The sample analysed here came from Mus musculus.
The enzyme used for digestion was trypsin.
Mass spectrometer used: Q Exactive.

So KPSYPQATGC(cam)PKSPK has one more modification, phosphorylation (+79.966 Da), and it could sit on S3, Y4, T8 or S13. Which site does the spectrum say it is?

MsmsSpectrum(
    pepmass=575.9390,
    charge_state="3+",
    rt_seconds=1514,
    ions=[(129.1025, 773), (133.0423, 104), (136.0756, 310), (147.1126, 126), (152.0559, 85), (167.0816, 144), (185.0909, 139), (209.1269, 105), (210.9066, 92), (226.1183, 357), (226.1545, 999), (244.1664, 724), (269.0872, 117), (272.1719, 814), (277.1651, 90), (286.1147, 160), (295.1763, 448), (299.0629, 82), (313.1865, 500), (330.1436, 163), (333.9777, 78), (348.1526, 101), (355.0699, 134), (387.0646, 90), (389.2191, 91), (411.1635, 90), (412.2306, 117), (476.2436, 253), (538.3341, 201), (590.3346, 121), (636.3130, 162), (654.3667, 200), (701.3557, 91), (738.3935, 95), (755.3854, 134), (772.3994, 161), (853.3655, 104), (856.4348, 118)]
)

The modification resides on S13; written in full, KPSYPQATGC(cam)PKS(ph)PK. y3 at 411.1635, y5 at 636.3130 and y7 at 853.3655 will fit S13 but will not fit T8. Looking at b4 at 476.2436, y5 at 636.3130 and b7 at 772.3994, the match is with S13, not with Y4. Placement on S13 fits b4 at 476.2436, y5 at 636.3130 and b7 at 772.3994; placement on S3 does not.

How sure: almost certain, 99%
Peak assignments:
m/z 147.1126: y1
m/z 244.1664: y2
m/z 411.1635: y3
m/z 636.3130: y5
m/z 853.3655: y7
m/z 226.1545: b2
m/z 313.1865: b3
m/z 476.2436: b4
m/z 701.3557: b6
m/z 772.3994: b7
m/z 129.1025: y1-18
m/z 538.3341: y5-98
m/z 209.1269: b2-17
m/z 295.1763: b3-18
m/z 167.0816: int. PS-18
m/z 185.0909: int. PS
m/z 226.1183: int. PQ
m/z 330.1436: int. PSY-18
m/z 348.1526: int. PSY
m/z 133.0423: C(cam) immonium
m/z 136.0756: Y immonium